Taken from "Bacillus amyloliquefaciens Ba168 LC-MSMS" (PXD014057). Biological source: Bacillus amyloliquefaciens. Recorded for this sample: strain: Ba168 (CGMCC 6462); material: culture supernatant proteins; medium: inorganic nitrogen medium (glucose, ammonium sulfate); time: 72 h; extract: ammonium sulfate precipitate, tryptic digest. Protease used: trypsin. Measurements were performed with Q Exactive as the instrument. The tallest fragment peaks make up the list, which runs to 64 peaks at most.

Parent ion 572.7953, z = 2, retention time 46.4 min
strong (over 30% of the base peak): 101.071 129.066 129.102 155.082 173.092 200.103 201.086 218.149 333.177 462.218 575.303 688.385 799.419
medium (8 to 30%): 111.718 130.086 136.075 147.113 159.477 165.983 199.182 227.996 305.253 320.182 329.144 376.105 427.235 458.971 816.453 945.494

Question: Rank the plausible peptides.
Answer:
#1 GAAEQILEDAK (secure, 99%)

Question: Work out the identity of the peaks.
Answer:
- y1, 147.11
- y2, 218.15
- y3, 333.18
- y4, 462.22
- y5, 575.30
- y6, 688.39
- y7, 816.45
- y8, 945.49
- b2, 129.07
- b3, 200.10
- b4, 329.14
- y1-H2O, 129.10
- y1-NH3, 130.09
- y7-NH3, 799.42
- a2, 101.07
- int. AE-CO, 173.09
- int. AE, 201.09

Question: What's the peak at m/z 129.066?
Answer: The ion at m/z 129.066 is b2, corresponding to the first 2 residues (GA), charge 1+.

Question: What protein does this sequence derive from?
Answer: Ribonuclease Y (rny, A0A0D7XZI1), residues 37 to 47.

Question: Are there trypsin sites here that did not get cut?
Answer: No, none.

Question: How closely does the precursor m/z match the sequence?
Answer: Calculated m/z 572.7959 implies an error of -1.0 ppm.